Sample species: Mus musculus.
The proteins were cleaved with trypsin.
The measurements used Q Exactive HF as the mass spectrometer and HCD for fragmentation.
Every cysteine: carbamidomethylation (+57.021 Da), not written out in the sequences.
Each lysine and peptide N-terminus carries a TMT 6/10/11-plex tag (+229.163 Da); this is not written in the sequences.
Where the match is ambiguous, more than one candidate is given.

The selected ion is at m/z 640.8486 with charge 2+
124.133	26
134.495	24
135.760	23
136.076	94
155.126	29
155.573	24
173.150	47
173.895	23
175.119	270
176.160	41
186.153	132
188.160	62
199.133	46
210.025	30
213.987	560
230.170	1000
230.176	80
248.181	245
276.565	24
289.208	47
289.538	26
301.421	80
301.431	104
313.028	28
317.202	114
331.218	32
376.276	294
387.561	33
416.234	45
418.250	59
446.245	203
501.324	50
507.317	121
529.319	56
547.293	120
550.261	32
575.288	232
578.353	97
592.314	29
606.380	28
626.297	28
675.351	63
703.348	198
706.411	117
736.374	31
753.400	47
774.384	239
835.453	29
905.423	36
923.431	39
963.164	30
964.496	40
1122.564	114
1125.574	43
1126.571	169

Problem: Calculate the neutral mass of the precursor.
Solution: The calculation (m/z − 1.00728) × 2 returns 1279.683 Da.

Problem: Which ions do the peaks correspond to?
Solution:
| m/z | ion |
|---|---|
| 376.276 | y1 |
| 507.317 | y2 |
| 578.353 | y3 |
| 706.411 | y4 |
| 835.453 | y5 |
| 964.496 | y6 |
| 317.202 | b1 |
| 446.245 | b2 |
| 575.288 | b3 |
| 703.348 | b4 |
| 774.384 | b5 |
| 905.423 | b6 |
| 289.208 | a1 |
| 418.250 | a2 |
| 547.293 | a3 |
| 675.351 | a4 |
| 230.170 | intact tag |

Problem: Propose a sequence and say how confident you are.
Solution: SEEQAMK
Conf.: very strong, 99%
Also possible: n/a

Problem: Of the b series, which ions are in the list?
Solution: b1, b2, b3, b4, b5 and b6.